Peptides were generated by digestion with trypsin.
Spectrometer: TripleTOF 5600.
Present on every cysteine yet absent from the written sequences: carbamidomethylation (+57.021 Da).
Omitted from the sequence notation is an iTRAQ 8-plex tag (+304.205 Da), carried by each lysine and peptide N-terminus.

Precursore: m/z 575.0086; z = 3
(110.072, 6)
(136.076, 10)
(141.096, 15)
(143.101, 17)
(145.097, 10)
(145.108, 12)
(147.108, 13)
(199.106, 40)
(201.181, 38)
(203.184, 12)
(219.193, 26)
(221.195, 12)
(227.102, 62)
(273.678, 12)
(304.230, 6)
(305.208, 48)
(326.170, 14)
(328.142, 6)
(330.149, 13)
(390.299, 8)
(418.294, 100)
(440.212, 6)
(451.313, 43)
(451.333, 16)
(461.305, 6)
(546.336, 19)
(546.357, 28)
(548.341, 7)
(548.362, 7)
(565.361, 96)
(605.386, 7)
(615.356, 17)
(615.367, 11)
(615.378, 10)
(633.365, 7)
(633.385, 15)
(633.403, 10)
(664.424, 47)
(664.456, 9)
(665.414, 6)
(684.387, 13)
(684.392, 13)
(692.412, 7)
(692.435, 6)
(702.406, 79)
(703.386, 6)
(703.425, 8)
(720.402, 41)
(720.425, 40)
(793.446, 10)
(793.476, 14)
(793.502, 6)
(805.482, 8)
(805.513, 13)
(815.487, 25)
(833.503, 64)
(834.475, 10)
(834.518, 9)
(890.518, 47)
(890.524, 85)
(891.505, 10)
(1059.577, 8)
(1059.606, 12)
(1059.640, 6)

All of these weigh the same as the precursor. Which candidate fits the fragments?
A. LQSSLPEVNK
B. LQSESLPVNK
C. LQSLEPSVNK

A

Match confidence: 99%
Fragment ions: 451.31: y(1); 565.36: y(2); 664.42: y(3); 793.48: y(4); 890.52: y(5); 418.29: b(1); 546.36: b(2); 633.39: b(3); 720.43: b(4); 833.50: b(5); 1059.61: b(7); 548.34: y(2)-NH3; 615.38: b(3)-H2O; 702.41: b(4)-H2O; 703.39: b(4)-NH3; 815.49: b(5)-H2O; 390.30: a(1); 605.39: a(3); 805.51: a(5); 199.11: int(PE-CO); 227.10: int(PE); 326.17: int(PEV); 440.21: int(PEVN)